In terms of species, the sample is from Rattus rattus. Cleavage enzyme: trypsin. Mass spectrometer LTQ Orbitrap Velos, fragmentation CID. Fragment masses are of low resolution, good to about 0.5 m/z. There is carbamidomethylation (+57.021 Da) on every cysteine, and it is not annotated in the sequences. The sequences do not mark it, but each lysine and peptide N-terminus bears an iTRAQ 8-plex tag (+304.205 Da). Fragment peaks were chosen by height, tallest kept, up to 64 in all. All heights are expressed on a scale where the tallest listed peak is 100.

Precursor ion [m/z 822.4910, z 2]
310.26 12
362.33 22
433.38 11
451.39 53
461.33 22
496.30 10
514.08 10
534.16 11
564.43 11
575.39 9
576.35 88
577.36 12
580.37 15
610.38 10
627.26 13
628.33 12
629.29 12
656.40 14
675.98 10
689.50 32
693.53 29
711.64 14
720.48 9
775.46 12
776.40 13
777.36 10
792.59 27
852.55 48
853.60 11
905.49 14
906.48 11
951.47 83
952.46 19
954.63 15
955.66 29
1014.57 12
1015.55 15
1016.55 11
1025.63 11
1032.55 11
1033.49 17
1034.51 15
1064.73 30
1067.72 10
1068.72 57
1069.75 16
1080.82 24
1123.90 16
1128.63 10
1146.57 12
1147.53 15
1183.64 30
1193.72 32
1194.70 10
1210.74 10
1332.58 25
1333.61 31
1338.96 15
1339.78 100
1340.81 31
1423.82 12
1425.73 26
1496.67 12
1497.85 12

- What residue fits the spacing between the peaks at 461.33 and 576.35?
  The residue mass of aspartate (D) is 115.03, which matches the gap of 115.02.

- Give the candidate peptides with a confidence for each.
  GVDLYVLEK
Match probability: 0.99
Next best: nothing close

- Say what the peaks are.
  b1	362.33
a2 or y1-H2O	433.38
y1	451.39
b2	461.33
b3	576.35
b3 M+1	577.36
y2	580.37
b4	689.50
y3	693.53
y4	792.59
b5	852.55
b5 M+1	853.60
b6	951.47
b6 M+1	952.46
y5	955.66
b7	1064.73
y6	1068.72
y6 M+1	1069.75
y7	1183.64
b8	1193.72
b8 M+1	1194.70